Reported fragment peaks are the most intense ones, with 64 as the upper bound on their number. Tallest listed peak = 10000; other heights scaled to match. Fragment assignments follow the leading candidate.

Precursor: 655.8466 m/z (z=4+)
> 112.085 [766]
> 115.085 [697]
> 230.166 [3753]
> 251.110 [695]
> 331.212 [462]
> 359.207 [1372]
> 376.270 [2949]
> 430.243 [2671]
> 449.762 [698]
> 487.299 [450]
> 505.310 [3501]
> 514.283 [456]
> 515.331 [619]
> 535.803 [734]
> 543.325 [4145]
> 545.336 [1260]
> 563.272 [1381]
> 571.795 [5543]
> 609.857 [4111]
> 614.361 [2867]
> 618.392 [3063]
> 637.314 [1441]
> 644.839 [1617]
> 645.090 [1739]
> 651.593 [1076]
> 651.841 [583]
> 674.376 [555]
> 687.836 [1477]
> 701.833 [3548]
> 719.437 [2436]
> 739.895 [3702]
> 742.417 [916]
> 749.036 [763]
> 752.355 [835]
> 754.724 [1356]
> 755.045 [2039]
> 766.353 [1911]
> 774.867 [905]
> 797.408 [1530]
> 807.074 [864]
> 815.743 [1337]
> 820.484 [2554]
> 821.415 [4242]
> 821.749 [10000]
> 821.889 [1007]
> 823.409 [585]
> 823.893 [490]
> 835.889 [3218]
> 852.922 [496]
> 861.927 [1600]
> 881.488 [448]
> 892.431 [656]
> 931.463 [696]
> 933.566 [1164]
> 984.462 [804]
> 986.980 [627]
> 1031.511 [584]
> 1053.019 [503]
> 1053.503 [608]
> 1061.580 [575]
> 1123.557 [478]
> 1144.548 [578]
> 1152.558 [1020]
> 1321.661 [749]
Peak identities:
y1 376.27
y2 505.31
y3 618.39
y4 719.44
y5 820.48
y6 933.57
y7++ 545.34
y8++ 609.86
y9++ 674.38
y10++ 739.90
y11++ 797.41
y12++ 861.93
y17+++ 754.72
b1 359.21
b2 430.24
b3 543.33
b4 614.36
b5 742.42
b6++ 449.76
b7++ 514.28
b8++ 571.80
b9++ 637.31
b10++ 701.83
b11++ 766.35
b12+++ 563.27
b17+++ 749.04
y2-H2O 487.30
y12-H2O++ 852.92
y13-NH3++ 931.46
b6-NH3 881.49
b12-NH3++ 835.89
b13-NH3++ 892.43
a1 331.21
a3 515.33
precursor-NH3++++ 651.59
imm(R-NH3) 112.09
intact tag 230.17
precursor-NH3++++ 13C 651.84
ID: [TMT6plex]-EALAQREDMEERITTLEK[TMT6plex]
Match confidence: 99%
PTMs: a TMT 6/10/11-plex tag on the N-terminus and a TMT 6/10/11-plex tag on K18 | Elemental formula: C105[13C]8H192N28[15N]2O38S | Mass error: -14.1 ppm | From protein: Liprin-alpha-3 (Ppfia3, P60469) | Protein positions: 293-310

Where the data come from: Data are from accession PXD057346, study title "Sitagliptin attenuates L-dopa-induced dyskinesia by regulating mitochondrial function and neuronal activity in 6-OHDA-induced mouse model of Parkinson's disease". Species of origin: Mus musculus. Sample details: run type: fraction series; material: striatum; mixed conditions: vehicle + L-dopa and sitagliptin + L-dopa; fraction: fraction 07. Peptides were generated by digestion with trypsin. Spectra were recorded on Orbitrap Exploris 240 using HCD fragmentation.